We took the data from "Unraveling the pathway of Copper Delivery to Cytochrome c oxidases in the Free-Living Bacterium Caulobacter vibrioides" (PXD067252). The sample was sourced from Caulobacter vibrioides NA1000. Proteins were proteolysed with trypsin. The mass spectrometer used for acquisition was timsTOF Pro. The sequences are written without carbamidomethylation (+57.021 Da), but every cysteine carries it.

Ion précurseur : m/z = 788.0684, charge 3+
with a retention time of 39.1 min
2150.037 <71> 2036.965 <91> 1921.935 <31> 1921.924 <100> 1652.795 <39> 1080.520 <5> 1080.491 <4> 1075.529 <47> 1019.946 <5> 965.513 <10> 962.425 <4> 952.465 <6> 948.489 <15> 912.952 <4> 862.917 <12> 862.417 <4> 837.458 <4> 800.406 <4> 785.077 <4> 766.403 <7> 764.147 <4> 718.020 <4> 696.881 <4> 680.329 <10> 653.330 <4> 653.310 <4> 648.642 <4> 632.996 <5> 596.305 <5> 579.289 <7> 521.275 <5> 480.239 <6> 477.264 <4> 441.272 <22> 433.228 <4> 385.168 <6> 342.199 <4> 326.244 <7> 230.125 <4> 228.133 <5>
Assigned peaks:
579.289  y4
1652.795  y13
862.417  y14²⁺ +A
912.952  y15²⁺ +T
1921.924  y16 +P
2036.965  y17 +D
2150.037  y18 +I
1075.529  y18²⁺
326.244  b3 +VII
441.272  b4 +D
433.228  y3-H2O
952.465  y16-H2O²⁺
Possible sequences:
  VIIDPTAPLSFKQEEDQEFR, probability 90%
Molecular formula: C106H164N26O35
Precursor error: -0.8 ppm
Matched intensity: 69%
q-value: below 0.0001
Order not fixed by the main ion series: V1-I2, P8-D16, Q17-R20